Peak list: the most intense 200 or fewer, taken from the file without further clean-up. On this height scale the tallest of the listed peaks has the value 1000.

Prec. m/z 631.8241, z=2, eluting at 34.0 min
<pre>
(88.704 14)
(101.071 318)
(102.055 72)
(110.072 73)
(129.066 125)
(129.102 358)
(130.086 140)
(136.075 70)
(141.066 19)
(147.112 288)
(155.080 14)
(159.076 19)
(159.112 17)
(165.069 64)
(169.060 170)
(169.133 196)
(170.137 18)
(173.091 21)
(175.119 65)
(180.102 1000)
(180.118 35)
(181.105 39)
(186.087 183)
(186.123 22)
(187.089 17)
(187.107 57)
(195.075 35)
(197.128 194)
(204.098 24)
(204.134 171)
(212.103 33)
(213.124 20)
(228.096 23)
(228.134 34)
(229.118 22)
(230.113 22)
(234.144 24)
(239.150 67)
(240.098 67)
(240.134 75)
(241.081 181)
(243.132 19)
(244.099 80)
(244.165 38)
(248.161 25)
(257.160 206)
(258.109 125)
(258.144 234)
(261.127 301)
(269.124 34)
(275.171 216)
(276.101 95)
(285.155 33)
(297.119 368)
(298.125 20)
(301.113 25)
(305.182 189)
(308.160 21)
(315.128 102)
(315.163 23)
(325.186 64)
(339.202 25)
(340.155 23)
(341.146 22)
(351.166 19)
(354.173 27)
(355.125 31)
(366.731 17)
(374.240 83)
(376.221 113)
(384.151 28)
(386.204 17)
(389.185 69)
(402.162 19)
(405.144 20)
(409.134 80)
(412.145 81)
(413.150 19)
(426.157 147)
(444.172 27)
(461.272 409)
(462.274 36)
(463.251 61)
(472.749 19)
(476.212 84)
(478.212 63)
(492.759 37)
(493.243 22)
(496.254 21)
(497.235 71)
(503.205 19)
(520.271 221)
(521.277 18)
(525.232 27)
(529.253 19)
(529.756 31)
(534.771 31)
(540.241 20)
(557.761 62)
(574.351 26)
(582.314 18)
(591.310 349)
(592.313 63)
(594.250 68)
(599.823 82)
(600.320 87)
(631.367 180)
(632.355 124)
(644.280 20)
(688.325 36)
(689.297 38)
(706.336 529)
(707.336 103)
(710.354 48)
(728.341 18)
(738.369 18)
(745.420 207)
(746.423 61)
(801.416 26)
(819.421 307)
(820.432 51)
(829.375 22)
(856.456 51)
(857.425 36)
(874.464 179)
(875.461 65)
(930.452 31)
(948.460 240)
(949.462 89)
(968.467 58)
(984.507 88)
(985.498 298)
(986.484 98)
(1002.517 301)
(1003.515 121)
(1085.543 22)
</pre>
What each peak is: 147.112 = y1; 275.171 = y2; 374.240 = y3; 461.272 = y4; 574.351 = y5; 745.420 = y7; 874.464 = y8; 1002.517 = y9; 261.127 = b2; 389.185 = b3; 689.297 = b6; 129.102 = y1-H2O; 130.086 = y1-NH3; 257.160 = y2-H2O; 258.144 = y2-NH3; 856.456 = y8-H2O; 984.507 = y9-H2O; 985.498 = y9-NH3; 492.759 = y9-H2O²⁺; 197.128 = b2-CH4SO; 325.186 = b3-CH4SO; 599.823 = precursor-CH4SO²⁺; 285.155 = int(NGI); 301.113 = int(ENG); 315.163 = int(SVQ); 405.144 = int(M[+15.9949]QE); 101.071 = immonium Q; 102.055 = immonium E; 462.274 = y4+i; 600.320 = precursor-CH4SO²⁺+i; 746.423 = y7+i; 875.461 = y8+i; 1003.515 = y9+i
Best candidate: LM[+15.9949]QENGISVQK (prob. 99%)
PTMs: oxidation on M2; Theoretical neutral mass: 1261.6336 Da; Mass error: +0.0 ppm; Explained intensity: 37%; Protein match: Succinate--CoA ligase [GDP-forming] subunit beta, mitochondrial (MEDL_56265, A0A8S3UPA7); Protein positions: 43-53; Species: Mytilus edulis; Precursor neutral mass: 1261.634 Da; Stretches of unproven order: L1-M2, N5-G6
Likely interfering peptide: EGQELDAGSATGK, charge 2, m/z 631.79; its peaks: 204.134 = y2; 305.182 = y3; 315.128 = b3; 376.221 = y4; 444.172 = b4; 463.251 = y5; 520.271 = y6; 591.310 = y7; 706.336 = y8; 819.421 = y9; 948.460 = y10

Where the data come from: Sample species: Mytilus edulis. Sample conditions: material: digestive gland mitochondria; extract: phosphoprotein enrichment; treatment: normoxic control. Digestion: trypsin. Spectrometer: Q Exactive.